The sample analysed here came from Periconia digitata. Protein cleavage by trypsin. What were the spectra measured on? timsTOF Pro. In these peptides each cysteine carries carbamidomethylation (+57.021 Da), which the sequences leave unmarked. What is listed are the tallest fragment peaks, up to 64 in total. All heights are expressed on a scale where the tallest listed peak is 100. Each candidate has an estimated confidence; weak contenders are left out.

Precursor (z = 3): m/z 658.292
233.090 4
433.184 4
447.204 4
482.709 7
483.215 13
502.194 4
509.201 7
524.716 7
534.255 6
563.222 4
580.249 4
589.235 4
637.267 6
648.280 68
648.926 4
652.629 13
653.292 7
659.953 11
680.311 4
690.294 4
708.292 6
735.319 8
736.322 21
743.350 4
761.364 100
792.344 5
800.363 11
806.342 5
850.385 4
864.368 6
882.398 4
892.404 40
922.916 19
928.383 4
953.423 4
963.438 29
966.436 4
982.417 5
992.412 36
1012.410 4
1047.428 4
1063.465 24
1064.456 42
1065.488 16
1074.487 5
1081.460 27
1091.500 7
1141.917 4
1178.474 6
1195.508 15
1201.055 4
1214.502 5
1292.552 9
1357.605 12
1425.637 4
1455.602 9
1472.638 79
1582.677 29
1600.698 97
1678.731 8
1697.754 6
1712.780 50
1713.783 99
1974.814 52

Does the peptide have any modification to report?
No, none to report.

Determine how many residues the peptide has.
17 amino acid residues.

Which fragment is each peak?
y6: 648.280
y7 +I: 761.364
y8 +M: 892.404
y9 +A: 963.438
y10 +Q: 1091.500
y12 +HE: 1357.605
y13^2 +N: 736.322
y14^2 +Q: 800.363
y15 +L: 1712.780
b9: 1081.460
y7-H2O: 743.350
y14-NH3: 1582.677
b6-H2O: 735.319
b7-H2O: 864.368
b8-H2O: 992.412
b9-H2O: 1063.465
a2: 233.090
y15 M+1: 1713.783

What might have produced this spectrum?
1) EMLQNHEQAMIDDAEAK | 0.99

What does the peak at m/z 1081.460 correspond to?
m/z 1081.460 is identified as b9, representing the first 9 residues (EMLQNHEQA), charge 1+.

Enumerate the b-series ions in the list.
b9.